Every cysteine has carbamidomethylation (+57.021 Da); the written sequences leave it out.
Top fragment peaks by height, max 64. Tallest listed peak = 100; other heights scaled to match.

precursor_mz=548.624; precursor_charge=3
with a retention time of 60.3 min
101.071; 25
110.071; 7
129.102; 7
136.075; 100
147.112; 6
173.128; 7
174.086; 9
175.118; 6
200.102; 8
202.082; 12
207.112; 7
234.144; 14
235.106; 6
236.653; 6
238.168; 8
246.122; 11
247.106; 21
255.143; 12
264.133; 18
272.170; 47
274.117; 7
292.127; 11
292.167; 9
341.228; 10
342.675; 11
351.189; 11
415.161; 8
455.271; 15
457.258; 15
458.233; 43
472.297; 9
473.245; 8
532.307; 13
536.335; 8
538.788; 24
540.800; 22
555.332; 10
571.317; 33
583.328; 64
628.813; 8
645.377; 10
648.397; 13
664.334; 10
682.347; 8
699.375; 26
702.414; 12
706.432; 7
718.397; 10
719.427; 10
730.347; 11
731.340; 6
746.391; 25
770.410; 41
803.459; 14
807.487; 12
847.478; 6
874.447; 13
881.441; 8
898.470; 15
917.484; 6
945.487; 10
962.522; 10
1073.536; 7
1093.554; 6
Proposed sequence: RALNQYQAQLGEPR
P(correct): 0.99
Modified residues: none
Bond coverage: 10 of 13
Protein match: Prolyl 3-hydroxylase 3 (P3H3, Q8IVL6)
Precursor neutral mass: 1642.850 Da
Stretches of unproven order: R1-L3, G11-E12
Annotation:
| m/z | ion |
|---|---|
| 136.075 | immonium Y |
| 583.328 | b5 |
| 272.170 | y2 |
| 458.233 | y4 |
| 770.410 | y7 |
| 571.317 | y5 |
| 699.375 | y6 |
| 746.391 | b6 |
| 101.071 | immonium Q |
| 264.133 | internal QY-CO |
| 455.271 | b4 |
| 898.470 | y8 |
| 874.447 | b7 |
| 255.143 | y2-NH3 |
| 292.127 | internal QY |
| 718.397 | a6 |
| 945.487 | b8 |
| 341.228 | b3 |
| 555.332 | a5 |
| 292.167 | b5++ |
| 881.441 | y8-NH3 |
| 200.102 | internal QA |
| 473.245 | b8++ |
| 682.347 | y6-NH3 |
| 1073.536 | b9 |
| 175.118 | y1 |
| 917.484 | a8 |

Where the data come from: Sample source (organism): Homo sapiens. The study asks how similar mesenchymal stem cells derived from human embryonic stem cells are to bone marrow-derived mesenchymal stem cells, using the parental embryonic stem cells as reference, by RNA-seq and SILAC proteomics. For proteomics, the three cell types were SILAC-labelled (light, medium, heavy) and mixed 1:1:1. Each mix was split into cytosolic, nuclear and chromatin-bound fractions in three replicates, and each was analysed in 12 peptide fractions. Recorded for this sample: material: cultured cells; method: SILAC triplex (light, medium, heavy), Q Exactive HCD DDA; mixed cell types: embryonic stem cells, embryonic stem cell-derived MSC, bone marrow-derived MSC; extract: chromatin-bound protein fraction; fraction: 11. The digesting enzyme was trypsin. Fragmentation type: HCD.